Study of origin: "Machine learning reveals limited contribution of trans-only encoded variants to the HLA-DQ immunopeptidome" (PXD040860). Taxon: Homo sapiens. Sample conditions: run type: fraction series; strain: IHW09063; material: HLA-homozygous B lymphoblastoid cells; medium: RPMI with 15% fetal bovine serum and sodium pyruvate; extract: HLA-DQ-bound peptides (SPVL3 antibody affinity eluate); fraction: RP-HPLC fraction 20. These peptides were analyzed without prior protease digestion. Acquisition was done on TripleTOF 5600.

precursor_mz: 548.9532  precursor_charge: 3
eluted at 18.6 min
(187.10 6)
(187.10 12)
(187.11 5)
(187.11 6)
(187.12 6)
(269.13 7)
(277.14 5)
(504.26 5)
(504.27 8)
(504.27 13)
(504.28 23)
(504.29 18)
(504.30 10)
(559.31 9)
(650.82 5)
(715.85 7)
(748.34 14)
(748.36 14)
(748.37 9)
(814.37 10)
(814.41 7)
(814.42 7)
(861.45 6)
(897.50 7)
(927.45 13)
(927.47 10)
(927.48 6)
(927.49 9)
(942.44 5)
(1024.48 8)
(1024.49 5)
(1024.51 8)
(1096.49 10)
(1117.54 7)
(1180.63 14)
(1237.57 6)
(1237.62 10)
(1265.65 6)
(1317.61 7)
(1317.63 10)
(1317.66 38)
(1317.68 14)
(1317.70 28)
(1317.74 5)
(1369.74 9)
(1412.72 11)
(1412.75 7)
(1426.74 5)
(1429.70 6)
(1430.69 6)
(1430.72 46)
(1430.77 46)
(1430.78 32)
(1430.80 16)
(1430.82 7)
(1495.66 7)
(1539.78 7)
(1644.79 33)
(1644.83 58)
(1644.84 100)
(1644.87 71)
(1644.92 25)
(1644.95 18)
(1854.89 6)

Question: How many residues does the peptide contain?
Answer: A total of 13 residues.

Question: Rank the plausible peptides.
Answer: DVLHRYIEDERLS
Chance of being right: 0.99

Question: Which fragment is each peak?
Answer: 187.11 [a2] | 504.28 [y4] | 650.82 [y10-NH3++] | 715.85 [y11++] | 748.34 [y6] | 861.45 [y7] | 897.50 [b7] | 1024.49 [y8] | 1180.63 [y9] | 1317.66 [y10] | 1412.72 [y11-H2O] | 1426.74 [b11] | 1430.72 [y11] | 1539.78 [b12] | 1644.83 [prec]

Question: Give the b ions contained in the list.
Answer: b7, b11 and b12.

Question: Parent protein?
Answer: Protein MON2 homolog (MON2, Q7Z3U7), residues 1617 to 1629.

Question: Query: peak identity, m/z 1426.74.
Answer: What appears at m/z 1426.74 is b11, namely the first 11 residues (DVLHRYIEDER), charge 1+.